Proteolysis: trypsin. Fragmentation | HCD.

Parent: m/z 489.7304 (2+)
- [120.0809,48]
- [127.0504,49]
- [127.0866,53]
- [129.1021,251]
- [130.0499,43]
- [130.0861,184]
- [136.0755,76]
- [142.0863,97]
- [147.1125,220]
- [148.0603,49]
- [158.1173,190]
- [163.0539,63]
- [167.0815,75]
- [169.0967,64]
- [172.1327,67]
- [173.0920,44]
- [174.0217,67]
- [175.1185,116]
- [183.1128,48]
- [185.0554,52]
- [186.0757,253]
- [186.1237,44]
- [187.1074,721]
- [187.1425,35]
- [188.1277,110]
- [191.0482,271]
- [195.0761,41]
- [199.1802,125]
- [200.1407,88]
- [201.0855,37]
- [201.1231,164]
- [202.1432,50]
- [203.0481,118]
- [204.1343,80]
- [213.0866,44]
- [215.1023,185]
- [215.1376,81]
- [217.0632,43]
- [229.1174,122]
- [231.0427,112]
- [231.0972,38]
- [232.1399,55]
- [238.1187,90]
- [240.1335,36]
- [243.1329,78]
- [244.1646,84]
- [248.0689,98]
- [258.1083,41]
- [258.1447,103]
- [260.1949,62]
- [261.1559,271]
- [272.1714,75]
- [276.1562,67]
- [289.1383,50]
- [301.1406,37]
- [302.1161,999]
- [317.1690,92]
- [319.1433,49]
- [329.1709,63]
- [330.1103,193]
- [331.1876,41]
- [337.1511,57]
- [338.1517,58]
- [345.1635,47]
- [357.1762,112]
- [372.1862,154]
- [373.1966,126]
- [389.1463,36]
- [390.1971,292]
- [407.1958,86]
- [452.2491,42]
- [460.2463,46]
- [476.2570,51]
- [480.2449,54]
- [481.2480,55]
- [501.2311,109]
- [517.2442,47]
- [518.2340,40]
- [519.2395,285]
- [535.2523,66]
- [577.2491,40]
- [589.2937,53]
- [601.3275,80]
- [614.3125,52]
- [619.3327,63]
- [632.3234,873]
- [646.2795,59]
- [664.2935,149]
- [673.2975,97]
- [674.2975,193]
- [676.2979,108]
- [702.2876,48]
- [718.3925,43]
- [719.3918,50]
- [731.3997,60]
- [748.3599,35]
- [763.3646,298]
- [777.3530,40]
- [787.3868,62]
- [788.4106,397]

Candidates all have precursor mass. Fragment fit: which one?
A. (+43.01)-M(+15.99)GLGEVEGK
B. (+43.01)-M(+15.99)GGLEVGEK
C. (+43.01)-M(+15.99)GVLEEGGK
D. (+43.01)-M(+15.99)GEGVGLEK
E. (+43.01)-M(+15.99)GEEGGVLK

The answer is C, (+43.01)-M(+15.99)GVLEEGGK. Number of matched b and y ions: 7 for A, 7 for B, 9 for C, 6 for D and 6 for E.

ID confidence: secure
Fragment annotation:
129.1021,y1-H2O
130.0861,y1-NH3
147.1125,y1
163.0539,a1
186.1237,y2-H2O
187.1074,y2-NH3
191.0482,b1
204.1343,y2
248.0689,b2
261.1559,y3
319.1433,a3
372.1862,y4-H2O
390.1971,y4
501.2311,y5-H2O
519.2395,y5
614.3125,y6-H2O
632.3234,y6
788.4106,y8